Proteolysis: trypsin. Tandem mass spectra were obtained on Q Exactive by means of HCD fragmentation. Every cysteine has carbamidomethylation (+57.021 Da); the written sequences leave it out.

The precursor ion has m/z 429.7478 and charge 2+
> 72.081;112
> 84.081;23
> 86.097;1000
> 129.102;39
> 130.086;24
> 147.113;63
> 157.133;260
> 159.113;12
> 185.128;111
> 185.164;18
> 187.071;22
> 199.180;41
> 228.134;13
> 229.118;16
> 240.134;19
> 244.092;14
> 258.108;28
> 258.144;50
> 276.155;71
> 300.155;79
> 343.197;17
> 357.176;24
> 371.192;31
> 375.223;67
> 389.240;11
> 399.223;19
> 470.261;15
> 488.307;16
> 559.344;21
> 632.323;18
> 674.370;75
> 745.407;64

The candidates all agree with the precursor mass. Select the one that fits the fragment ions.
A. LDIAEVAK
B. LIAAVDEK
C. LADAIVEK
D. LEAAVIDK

C

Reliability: very likely
Identified fragments: 86.097 is Imm-L/I; 157.133 is a2; 72.081 is Imm-V; 185.128 is b2; 300.155 is b3; 674.370 is y6; 276.155 is y2; 375.223 is y3; 745.407 is y7; 147.113 is y1; 258.144 is y2-H2O; 129.102 is y1-H2O; 371.192 is b4; 258.108 is int(ADA); 130.086 is y1-NH3; 84.081 is Imm-K-NH3; 187.071 is int(AD); 559.344 is y5; 399.223 is int(DAIV); 343.197 is a4; 488.307 is y4; 229.118 is int(VE)